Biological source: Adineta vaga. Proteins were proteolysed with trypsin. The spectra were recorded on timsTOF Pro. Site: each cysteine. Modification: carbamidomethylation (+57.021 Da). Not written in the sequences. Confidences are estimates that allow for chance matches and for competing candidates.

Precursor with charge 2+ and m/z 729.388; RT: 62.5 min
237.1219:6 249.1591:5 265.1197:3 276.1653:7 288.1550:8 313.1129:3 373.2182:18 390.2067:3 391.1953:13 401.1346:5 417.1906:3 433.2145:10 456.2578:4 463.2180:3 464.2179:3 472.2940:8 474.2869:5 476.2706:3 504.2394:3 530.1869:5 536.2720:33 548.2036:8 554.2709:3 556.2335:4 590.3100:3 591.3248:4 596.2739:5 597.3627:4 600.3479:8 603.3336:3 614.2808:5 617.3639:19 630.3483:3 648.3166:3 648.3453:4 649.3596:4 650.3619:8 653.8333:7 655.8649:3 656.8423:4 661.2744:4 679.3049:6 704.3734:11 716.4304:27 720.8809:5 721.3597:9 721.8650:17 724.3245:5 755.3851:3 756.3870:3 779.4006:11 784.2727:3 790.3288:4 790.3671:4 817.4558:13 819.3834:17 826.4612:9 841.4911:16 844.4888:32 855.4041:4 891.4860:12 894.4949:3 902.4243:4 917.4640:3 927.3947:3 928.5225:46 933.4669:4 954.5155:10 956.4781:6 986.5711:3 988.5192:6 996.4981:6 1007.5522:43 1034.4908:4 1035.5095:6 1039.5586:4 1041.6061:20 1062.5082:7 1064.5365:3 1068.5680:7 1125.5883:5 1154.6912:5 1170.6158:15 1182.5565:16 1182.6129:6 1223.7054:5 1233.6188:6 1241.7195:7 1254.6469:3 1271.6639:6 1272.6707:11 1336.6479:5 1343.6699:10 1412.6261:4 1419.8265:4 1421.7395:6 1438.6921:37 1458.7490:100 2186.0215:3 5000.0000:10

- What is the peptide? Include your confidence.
  SVTYYQVLIDTR
Match probability: 99%
Also possible: none found

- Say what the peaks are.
  276.1653 [y2]; 288.1550 [b3]; 391.1953 [y3]; 433.2145 [b4-H2O]; 596.2739 [b5-H2O]; 614.2808 [b5]; 617.3639 [y5]; 716.4304 [y6]; 720.8809 [prec-NH3++]; 724.3245 [b6-H2O]; 844.4888 [y7]; 1007.5522 [y8]; 1170.6158 [y9]; 1182.6129 [b10]; 1254.6469 [y10-NH3]; 1271.6639 [y10]
Apparently also in the isolation window: LTSLLSLQQVPTR [z=2] - 373.2182 [y3]; 600.3479 [y5]; 841.4911 [y7]; 928.5225 [y8]; 1041.6061 [y9]; 1154.6912 [y10]; 1241.7195 [y11]